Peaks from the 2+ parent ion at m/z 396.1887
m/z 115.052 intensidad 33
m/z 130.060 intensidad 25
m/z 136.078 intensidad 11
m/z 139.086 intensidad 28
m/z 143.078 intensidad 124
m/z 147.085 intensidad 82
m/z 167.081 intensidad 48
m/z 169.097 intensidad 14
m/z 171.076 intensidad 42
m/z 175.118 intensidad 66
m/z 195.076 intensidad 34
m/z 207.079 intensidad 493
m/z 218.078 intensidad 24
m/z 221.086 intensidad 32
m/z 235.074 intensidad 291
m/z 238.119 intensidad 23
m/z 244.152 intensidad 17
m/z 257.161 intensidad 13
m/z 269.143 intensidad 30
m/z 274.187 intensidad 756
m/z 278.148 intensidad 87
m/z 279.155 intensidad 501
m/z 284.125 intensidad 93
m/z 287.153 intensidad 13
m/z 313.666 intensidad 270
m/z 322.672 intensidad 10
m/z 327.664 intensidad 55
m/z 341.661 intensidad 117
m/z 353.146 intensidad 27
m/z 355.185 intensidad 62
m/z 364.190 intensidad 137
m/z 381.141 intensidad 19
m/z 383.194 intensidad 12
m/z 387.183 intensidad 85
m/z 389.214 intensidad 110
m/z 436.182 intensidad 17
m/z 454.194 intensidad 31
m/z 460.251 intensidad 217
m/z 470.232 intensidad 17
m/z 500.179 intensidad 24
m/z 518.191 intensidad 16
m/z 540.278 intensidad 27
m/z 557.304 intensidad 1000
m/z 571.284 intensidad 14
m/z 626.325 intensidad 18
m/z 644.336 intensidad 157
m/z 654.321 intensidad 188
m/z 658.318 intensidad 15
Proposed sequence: M[+15.9949]SPADVR, 99%
Precursor error: -1.9 ppm
Neutral mass: 790.363 Da
Order not fixed by the main ion series: none
Fragment matches:
m/z 115.052 intensidad 33 n/a
m/z 130.060 intensidad 25 n/a
m/z 136.078 intensidad 11 n/a
m/z 139.086 intensidad 28 n/a
m/z 143.078 intensidad 124 n/a
m/z 147.085 intensidad 82 n/a
m/z 167.081 intensidad 48 n/a
m/z 169.097 intensidad 14 PA internal
m/z 171.076 intensidad 42 b2-64
m/z 175.118 intensidad 66 y1
m/z 195.076 intensidad 34 n/a
m/z 207.079 intensidad 493 a2
m/z 218.078 intensidad 24 n/a
m/z 221.086 intensidad 32 n/a
m/z 235.074 intensidad 291 b2
m/z 238.119 intensidad 23 n/a
m/z 244.152 intensidad 17 n/a
m/z 257.161 intensidad 13 y2-17
m/z 269.143 intensidad 30 n/a
m/z 274.187 intensidad 756 y2
m/z 278.148 intensidad 87 n/a
m/z 279.155 intensidad 501 y5(2+)
m/z 284.125 intensidad 93 PAD internal
m/z 287.153 intensidad 13 n/a
m/z 313.666 intensidad 270 y6-18(2+)
m/z 322.672 intensidad 10 y6(2+)
m/z 327.664 intensidad 55 n/a
m/z 341.661 intensidad 117 n/a
m/z 353.146 intensidad 27 n/a
m/z 355.185 intensidad 62 n/a
m/z 364.190 intensidad 137 precursor-64(2+)
m/z 381.141 intensidad 19 n/a
m/z 383.194 intensidad 12 PADV internal
m/z 387.183 intensidad 85 precursor-18(2+)
m/z 389.214 intensidad 110 y3
m/z 436.182 intensidad 17 n/a
m/z 454.194 intensidad 31 b5-64
m/z 460.251 intensidad 217 y4
m/z 470.232 intensidad 17 n/a
m/z 500.179 intensidad 24 b5-18
m/z 518.191 intensidad 16 b5
m/z 540.278 intensidad 27 y5-17
m/z 557.304 intensidad 1000 y5
m/z 571.284 intensidad 14 n/a
m/z 626.325 intensidad 18 y6-18
m/z 644.336 intensidad 157 y6
m/z 654.321 intensidad 188 n/a
m/z 658.318 intensidad 15 n/a

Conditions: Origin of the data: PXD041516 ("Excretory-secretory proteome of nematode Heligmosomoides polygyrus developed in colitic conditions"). The analysed material came from Heligmosomoides polygyrus bakeri. Sample details: material: excretory-secretory products; time: L4 stage (6 days post infection). Proteins were cut into peptides with trypsin. Instrument = LTQ Orbitrap Elite.